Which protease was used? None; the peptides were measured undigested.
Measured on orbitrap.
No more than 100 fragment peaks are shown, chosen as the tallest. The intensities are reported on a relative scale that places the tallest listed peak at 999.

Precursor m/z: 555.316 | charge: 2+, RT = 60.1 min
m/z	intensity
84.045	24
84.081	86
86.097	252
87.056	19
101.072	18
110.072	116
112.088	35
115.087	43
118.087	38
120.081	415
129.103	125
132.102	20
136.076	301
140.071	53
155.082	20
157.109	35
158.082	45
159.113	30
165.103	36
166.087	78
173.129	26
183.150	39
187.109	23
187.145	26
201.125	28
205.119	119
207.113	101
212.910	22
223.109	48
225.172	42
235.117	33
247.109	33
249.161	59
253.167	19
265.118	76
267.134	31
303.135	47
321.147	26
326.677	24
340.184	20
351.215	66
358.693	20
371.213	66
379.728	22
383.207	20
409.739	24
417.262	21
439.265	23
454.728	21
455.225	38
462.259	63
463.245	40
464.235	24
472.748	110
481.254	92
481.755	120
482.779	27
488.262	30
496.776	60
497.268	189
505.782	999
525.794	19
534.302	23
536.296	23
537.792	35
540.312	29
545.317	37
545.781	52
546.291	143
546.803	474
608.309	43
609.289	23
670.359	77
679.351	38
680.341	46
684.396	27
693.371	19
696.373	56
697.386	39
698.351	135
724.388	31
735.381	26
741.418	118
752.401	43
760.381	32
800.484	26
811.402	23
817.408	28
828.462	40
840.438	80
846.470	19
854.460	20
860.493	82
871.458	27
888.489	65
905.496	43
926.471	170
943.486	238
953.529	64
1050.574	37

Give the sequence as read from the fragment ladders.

A precursor at m/z 555.316 with charge 2+ means a neutral mass of 1108.617 Da.

y ladder, read from the C-terminal end, beginning with water plus a proton (19.018):
y1 118.087: +99.069 = V
y2 205.119: +87.032 = S
y ion 693.371: +488.252 = unidentified residues
y ion 840.438: +147.067 = F
y ion 953.529: +113.091 = L/I
From the last y ion to the whole peptide (MH+): 156.10 = R

b ladder, starting at 1.007 for a proton, read from the N-terminus:
b ion 417.262: +416.255 = unidentified residues
b ion 545.317: +128.055 = Q

Joining the ladders at b 545.317 and y 205.119: 360.20 = unidentified residues

Partial sequence: RLFQ[gap 360.20]SV. I and L are not distinguished.

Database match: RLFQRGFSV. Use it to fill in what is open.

360.20: RGF, 360.191 by calculation
Total: 1108.614 Da calculated, 1108.617 Da from the precursor.

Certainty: 0.99
Peak labels: prec-NH3++ = 546.80, imm(F) = 120.08, imm(L/I) = 86.10, y2+ = 205.12, b6-NH3+ = 741.42, y7+ = 840.44, b6-NH3++ = 371.21, b5++ = 351.22, b7-NH3+ = 888.49, y8+ = 953.53, b8++ = 496.78, y1+ = 118.09, b4+ = 545.32, imm(R-NH3) = 112.09, b8-NH3++ = 488.26, b5-NH3+ = 684.40, imm(Q-NH3) = 84.05, y2-H2O+ = 187.11, b6++ = 379.73, b3+ = 417.26, y6+ = 693.37, b2-NH3+ = 253.17, imm(Q) = 101.07